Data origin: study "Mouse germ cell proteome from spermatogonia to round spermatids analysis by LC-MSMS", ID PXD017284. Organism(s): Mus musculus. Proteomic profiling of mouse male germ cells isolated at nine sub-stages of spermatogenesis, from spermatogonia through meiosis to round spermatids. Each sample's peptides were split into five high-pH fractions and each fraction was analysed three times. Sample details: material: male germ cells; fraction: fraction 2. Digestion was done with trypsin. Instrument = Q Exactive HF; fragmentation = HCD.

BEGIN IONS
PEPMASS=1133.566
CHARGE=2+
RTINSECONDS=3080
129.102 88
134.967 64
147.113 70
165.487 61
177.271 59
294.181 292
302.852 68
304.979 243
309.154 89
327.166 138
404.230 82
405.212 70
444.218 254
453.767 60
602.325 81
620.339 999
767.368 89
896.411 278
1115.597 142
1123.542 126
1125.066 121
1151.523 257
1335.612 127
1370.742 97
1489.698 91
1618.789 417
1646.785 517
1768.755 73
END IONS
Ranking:
1. EASRPPEEPSAPSPTLPTQFK, probability 90%
Mods: none
Backbone bonds with an ion: 8 of 20
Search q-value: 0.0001
Source protein: Negative elongation factor A (Nelfa, Q8BG30)
Observed mass: 2265.117 Da
Order taken from the database: E1-R4, P5-E7, P9-A11, P12-S13, P14-L16, P17-Q19
Fragment ions: 129.10 (y1-18), 147.11 (y1), 294.18 (y2), 309.15 (int. PTQ-18), 327.17 (int. PTQ), 404.23 (y3-18), 405.21 (y3-17), 444.22 (b4), 602.33 (y5-18), 620.34 (y5), 767.37 (b7), 896.41 (b8), 1115.60 (y10), 1123.54 (a11), 1125.07 (parent-17^2), 1151.52 (b11), 1335.61 (b13), 1370.74 (y13), 1646.79 (b16)